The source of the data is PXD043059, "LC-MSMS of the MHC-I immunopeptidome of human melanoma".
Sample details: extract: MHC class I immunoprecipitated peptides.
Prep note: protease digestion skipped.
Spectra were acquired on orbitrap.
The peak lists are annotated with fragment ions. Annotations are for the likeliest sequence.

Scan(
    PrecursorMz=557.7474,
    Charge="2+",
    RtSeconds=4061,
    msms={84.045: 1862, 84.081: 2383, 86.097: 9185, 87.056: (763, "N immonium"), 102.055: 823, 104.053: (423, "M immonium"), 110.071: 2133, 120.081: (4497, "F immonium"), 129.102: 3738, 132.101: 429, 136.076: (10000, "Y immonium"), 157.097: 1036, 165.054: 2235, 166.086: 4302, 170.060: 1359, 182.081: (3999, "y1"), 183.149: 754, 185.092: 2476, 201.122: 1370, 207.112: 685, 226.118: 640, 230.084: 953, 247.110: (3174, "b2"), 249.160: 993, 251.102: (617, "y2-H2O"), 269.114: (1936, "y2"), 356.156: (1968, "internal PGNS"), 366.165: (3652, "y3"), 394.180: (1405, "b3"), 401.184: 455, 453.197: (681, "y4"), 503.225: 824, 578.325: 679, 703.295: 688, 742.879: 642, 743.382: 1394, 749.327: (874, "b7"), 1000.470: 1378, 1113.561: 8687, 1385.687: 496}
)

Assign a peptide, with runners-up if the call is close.
VM[Oxidation]FPGNSPSY
Confidence in the match: high

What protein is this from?
Serine/threonine-protein phosphatase 4 regulatory subunit 2 (PPP4R2, Q9NY27), residues 153 to 162.

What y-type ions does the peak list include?
y1, y2, y3 and y4.

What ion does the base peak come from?
For m/z 136.076, the assignment is Y immonium: the immonium ion of tyrosine.